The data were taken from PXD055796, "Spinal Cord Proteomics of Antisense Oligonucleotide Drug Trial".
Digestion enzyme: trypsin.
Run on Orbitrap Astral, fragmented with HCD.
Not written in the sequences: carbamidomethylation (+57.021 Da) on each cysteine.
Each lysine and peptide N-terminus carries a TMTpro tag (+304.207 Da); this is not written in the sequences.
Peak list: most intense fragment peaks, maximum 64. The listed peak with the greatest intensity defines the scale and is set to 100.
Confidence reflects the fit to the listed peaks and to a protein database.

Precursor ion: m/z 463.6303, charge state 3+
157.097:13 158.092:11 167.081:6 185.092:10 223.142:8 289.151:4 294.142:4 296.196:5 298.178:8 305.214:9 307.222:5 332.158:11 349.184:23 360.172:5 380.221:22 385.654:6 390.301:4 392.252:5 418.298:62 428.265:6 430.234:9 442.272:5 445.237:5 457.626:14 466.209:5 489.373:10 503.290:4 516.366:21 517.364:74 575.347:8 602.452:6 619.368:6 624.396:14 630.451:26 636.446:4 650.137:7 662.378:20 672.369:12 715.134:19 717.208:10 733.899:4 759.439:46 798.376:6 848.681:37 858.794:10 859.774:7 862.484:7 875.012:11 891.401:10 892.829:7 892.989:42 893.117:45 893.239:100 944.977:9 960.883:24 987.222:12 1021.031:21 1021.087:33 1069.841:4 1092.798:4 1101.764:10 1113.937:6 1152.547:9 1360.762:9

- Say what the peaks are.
  y3 +SSR = 349.18, y5 +LI = 575.35, y6 +S = 662.38, y7 +P = 759.44, y7++ = 380.22, b1 +L = 418.30, b2 +V = 517.36, b3 +L = 630.45, y1-NH3 = 158.09, y3-NH3 = 332.16, y4-NH3 = 445.24, a1 = 390.30, a2 = 489.37, a3 = 602.45, precursor-H2O+++ = 457.63, int. LPS = 298.18, tag ion = 305.21

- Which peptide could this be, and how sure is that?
  1) LVLPSLISSR | very strong